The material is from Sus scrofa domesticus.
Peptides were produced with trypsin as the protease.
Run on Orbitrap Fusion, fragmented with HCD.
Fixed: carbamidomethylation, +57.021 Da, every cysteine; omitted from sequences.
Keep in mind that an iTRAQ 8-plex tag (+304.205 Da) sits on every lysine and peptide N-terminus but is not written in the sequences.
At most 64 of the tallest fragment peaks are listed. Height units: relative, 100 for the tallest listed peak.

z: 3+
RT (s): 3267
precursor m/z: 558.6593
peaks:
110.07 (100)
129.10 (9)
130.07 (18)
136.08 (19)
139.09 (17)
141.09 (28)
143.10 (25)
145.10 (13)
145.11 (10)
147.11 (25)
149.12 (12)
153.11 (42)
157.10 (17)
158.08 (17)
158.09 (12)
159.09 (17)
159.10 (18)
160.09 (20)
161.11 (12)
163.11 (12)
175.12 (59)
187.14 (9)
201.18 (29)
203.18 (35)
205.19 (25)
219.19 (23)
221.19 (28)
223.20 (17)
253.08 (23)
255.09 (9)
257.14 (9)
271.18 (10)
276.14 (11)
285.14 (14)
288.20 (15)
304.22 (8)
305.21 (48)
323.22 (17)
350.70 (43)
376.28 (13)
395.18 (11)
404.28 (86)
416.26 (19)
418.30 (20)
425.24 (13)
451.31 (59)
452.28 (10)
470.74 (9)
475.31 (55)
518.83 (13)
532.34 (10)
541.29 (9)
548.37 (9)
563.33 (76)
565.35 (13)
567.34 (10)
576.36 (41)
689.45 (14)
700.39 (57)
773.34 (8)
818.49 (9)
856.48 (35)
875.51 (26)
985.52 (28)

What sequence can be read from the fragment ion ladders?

Precursor m/z = 558.6593, charge = 3+, neutral mass = 1672.956 Da.

y ions in order from the C-terminus, measured from water plus a proton (19.018):
y1 175.12: +156.10 = R
y2 288.20: +113.08 = L/I
y3 416.26: +128.06 = Q
y4 563.33: +147.07 = F
y5 700.39: +137.06 = H
y? 856.48: +156.09 = a gap that fits R, or G + V (order open)
y? 985.52: +129.04 = E
The whole peptide (MH+) lies 688.44 above the last y ion, matching residues left unassigned

b series | from N-terminus | start H+ (1.007):
b1 404.28: +403.27 = V with the terminal +304.21
b2 475.31: +71.03 = A
b3 576.36: +101.05 = T
b4 689.45: +113.09 = L/I
b5 818.49: +129.04 = E
b6 875.51: +57.02 = G

Joining the ladders at b 875.51 and y 700.39: 99.07 = V

The matched sequence, VATLEGVHFQLR, has a theoretical mass of 1672.957 Da. Caveat: nothing in these steps tells L from I.

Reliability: 99%
Fragment annotation: immonium H at 110.07; b1 at 404.28; y4 at 563.33; y1 at 175.12; y5 at 700.39; b2 at 475.31; y5 2+ at 350.70; b3 at 576.36; y7 at 856.48; y8 at 985.52; b6 at 875.51; y3 at 416.26; internal-GV at 157.10; y2 at 288.20; internal-HF at 285.14; b4 at 689.45; a1 at 376.28; y1-NH3 at 158.09; y2-NH3 at 271.18; a3 at 548.37; b5 at 818.49; y9-NH3 2+ at 541.29; internal-GV-CO at 129.10; internal-HF-CO at 257.14